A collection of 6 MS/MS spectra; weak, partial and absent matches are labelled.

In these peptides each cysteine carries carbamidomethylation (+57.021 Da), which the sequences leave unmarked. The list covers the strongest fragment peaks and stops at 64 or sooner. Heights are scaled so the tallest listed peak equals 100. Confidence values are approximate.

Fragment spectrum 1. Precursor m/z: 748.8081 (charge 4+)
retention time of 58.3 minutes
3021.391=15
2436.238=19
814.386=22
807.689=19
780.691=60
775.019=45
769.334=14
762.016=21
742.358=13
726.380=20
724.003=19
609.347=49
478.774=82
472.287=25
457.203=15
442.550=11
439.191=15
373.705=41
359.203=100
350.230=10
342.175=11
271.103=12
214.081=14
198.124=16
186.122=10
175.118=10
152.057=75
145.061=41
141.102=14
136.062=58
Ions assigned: 145.061 b2; 175.118 y1; 214.081 b3-H3PO4; 271.103 b4-H3PO4; 342.175 y3-NH3; 359.203 y3; 373.705 y6++; 457.203 b6-H3PO4; 472.287 y4; 478.774 y8++; 609.347 y5; 726.380 y13-H3PO4++
Interpretation: SGS(ph)GSVGNGSSRYS(ph)PSQNS(ph)PIHHIPSR 20%; SGS(ph)GSVGNGSSRYS(ph)PS(ph)QNSPIHHIPSR 10%; SGSGSVGNGSS(ph)RYS(ph)PSQNS(ph)PIHHIPSR 5%; SGSGSVGNGS(ph)SRYS(ph)PSQNS(ph)PIHHIPSR 5%

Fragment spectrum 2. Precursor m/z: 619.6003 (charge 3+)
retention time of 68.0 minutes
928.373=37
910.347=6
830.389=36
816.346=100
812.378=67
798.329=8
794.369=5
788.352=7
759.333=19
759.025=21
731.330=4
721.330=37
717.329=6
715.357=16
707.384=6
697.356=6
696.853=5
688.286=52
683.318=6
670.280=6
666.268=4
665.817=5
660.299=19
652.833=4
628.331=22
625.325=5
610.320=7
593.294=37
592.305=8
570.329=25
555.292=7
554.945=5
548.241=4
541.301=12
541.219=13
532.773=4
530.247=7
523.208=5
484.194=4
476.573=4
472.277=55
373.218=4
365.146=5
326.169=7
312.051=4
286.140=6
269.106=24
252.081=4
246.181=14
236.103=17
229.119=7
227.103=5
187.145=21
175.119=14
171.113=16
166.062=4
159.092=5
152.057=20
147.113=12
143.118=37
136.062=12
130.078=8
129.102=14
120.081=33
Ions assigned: 120.081 immonium F; 129.102 y1-H2O; 143.118 internal GI-CO; 147.113 y1; 171.113 internal GI; 227.103 internal PE; 229.119 internal ID; 246.181 y2; 269.106 b2; 286.140 internal GID; 326.169 internal PEV; 472.277 y4; 484.194 b5; 523.208 b6-H2O; 541.219 b6; 541.301 y5-H3PO4; 628.331 y6-H3PO4; 670.280 b7-H2O; 688.286 b7; 715.357 y7-H3PO4; 788.352 a9; 798.329 b9-H2O; 816.346 b9; 830.389 y8-H3PO4; 910.347 y8-H2O; 928.373 y8
Interpretation: MHGGTGFAGIDSSS(ph)PEVK 90%; MHGGTGFAGIDSS(ph)SPEVK 5%
Theoretical neutral mass: 1855.7812 Da; Specificity: one end was not made by the enzyme

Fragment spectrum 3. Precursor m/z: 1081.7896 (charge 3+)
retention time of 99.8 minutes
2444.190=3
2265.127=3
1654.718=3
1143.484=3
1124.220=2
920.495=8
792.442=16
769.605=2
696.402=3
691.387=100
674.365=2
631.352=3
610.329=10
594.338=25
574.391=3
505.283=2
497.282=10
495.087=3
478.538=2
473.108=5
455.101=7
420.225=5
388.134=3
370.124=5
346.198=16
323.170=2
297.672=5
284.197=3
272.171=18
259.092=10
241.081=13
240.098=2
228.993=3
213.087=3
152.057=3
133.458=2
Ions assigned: 241.081 internal EE-H2O; 259.092 internal EE; 272.171 y2; 284.197 b3; 297.672 y5++; 323.170 internal PPQ; 346.198 y6++; 370.124 internal EEE-H2O; 388.134 internal EEE; 420.225 internal PPPQ; 497.282 y4; 594.338 y5; 674.365 y6-NH3; 691.387 y6; 792.442 y7; 920.495 y8; 1143.484 y19-H3PO4++
Interpretation: IGLLGEYGGDS(ph)DYEEEEEEEQTPPPQPR 70%; IGLLGEY(ph)GGDSDYEEEEEEEQTPPPQPR 10%; IGLLGEYGGDSDY(ph)EEEEEEEQTPPPQPR 10%

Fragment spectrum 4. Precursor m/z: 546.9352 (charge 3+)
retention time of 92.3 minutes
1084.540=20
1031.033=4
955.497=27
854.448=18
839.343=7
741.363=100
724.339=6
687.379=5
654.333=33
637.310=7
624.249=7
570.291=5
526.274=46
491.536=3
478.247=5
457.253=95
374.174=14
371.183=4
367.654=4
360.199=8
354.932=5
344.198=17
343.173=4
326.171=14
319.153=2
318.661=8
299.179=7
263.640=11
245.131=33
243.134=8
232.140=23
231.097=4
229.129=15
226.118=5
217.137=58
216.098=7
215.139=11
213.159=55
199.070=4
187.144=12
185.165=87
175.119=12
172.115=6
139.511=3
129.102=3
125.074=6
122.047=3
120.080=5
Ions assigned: 175.119 y1; 185.165 a2; 187.144 internal TL-CO; 213.159 b2; 215.139 internal TL; 216.098 internal SQ; 217.137 internal ML-CO; 226.118 internal PQ; 229.129 y4++; 231.097 internal ET; 232.140 y2; 243.134 internal LE; 245.131 internal ML; 263.640 y5-H3PO4++; 343.173 y3-NH3; 344.198 b3; 360.199 y3; 367.654 y6-H2O++; 371.183 y7-H3PO4++; 374.174 internal MLE; 457.253 y4; 478.247 y9-H3PO4++; 526.274 y5-H3PO4; 624.249 y5; 654.333 y6-H3PO4; 687.379 b6; 741.363 y7-H3PO4; 839.343 y7; 854.448 y8-H3PO4; 955.497 y9-H3PO4; 1084.540 y10-H3PO4
Interpretation: LVMLETLSQS(ph)PQGR 99%
Theoretical neutral mass: 1637.7848 Da; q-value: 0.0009; Specificity: one end was not made by the enzyme

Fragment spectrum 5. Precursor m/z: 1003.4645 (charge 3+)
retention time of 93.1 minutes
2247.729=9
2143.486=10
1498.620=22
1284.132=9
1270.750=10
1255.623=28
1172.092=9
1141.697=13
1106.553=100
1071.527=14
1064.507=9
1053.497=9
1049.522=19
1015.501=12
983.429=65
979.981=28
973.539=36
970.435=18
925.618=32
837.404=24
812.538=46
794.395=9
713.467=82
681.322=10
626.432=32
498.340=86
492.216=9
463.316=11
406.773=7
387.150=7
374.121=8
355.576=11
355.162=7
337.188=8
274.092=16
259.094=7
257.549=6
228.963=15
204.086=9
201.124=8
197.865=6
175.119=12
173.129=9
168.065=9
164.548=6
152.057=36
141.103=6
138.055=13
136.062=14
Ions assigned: 173.129 a2; 175.119 y1; 201.124 b2; 259.094 internal EE; 355.162 internal GPAE; 374.121 internal EDE; 406.773 y7++; 463.316 y8++; 498.340 y4; 626.432 y5; 681.322 b8-H2O; 713.467 y6; 794.395 b9-H2O; 812.538 y7; 925.618 y8; 979.981 y17++; 1015.501 y18++; 1106.553 y20-H3PO4++; 1141.697 y10; 1270.750 y11
Interpretation: LSGSGPAELS(ph)AGEDEEEESELVSKPLLR 65%; LSGS(ph)GPAELSAGEDEEEESELVSKPLLR 20%

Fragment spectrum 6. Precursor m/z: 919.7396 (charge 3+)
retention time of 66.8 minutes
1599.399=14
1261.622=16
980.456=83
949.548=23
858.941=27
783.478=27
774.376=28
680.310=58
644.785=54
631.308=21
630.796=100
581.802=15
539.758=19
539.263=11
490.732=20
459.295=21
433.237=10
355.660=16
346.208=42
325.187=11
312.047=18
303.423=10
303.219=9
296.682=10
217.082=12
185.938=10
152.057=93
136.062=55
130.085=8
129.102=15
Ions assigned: 129.102 y1-H2O; 130.085 y1-NH3; 217.082 b2; 325.187 internal PQV; 346.208 y3; 459.295 y4; 490.732 b9-H3PO4++; 539.263 b10-H3PO4++; 631.308 b12-H3PO4++; 644.785 b11++; 680.310 b12++; 774.376 b7; 783.478 y7; 949.548 y9-H3PO4; 980.456 b9-H3PO4; 1261.622 b12-H3PO4
Interpretation: TDSQSVRHS(ph)PIAPSS(ph)PS(ph)PQVLAQK 50%; TDSQSVRHS(ph)PIAPS(ph)SPS(ph)PQVLAQK 20%; TDS(ph)QSVRHSPIAPSS(ph)PS(ph)PQVLAQK 5%

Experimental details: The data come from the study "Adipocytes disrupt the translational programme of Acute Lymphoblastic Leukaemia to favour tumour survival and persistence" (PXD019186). The sample is from Homo sapiens. The study asks how bone marrow adipocytes change the signalling of acute lymphoblastic leukaemia cells. Nalm-6 cells were co-cultured with 3T3-L1 adipocytes or pre-adipocytes for 24 or 72 h, then profiled by label-free phosphoproteomics. There were two biological replicates per condition, each injected twice. Digest: trypsin. MS/MS acquired on Q Exactive.